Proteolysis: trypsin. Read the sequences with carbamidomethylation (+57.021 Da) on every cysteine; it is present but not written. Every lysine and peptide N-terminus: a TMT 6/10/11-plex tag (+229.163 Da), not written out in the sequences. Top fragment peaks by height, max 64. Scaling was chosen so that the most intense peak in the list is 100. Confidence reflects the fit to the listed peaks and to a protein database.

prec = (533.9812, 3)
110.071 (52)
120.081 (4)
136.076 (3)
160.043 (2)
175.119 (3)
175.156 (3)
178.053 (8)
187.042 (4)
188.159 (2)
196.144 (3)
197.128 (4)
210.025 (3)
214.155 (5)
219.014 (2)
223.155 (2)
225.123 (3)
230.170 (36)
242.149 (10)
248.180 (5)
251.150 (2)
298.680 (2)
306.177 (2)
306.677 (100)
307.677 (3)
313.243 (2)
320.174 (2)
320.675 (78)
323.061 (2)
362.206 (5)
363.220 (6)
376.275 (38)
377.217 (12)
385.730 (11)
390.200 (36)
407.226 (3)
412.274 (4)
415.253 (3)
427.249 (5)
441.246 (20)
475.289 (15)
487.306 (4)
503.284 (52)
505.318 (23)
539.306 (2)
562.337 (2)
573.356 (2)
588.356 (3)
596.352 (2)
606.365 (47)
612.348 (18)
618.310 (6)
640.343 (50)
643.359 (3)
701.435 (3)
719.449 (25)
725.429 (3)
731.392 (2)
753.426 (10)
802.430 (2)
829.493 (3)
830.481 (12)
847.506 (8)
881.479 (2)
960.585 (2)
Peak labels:
ion	m/z
y1 +K	376.275
y2 +E	505.318
y3 +T	606.365
y4 +L	719.449
y5 +Q	847.506
y6 +L	960.585
b1 +C	390.200
b2 +L	503.284
b3 +H	640.343
b3(2+)	320.675
b4 +L	753.426
b4(2+)	377.217
b5 +Q	881.479
b5(2+)	441.246
y2-H2O	487.306
y3-H2O	588.356
y4-H2O	701.435
y5-H2O	829.493
y5-NH3	830.481
y5-H2O(2+)	415.253
b7-H2O(2+)	539.306
a1	362.206
a2	475.289
a3	612.348
a4	725.429
internal-LQ-CO	214.155
internal-LH-CO	223.155
internal-LQ	242.149
internal-LH	251.150
imm. H	110.071
intact tag	230.170
Top candidate: CLHLQLTEK
Probability: 0.99
Modifications: only the fixed ones; Error: -0.1 ppm; Matched intensity: 74%; Bond coverage: 8 of 8; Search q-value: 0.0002; Precursor neutral mass: 1598.922 Da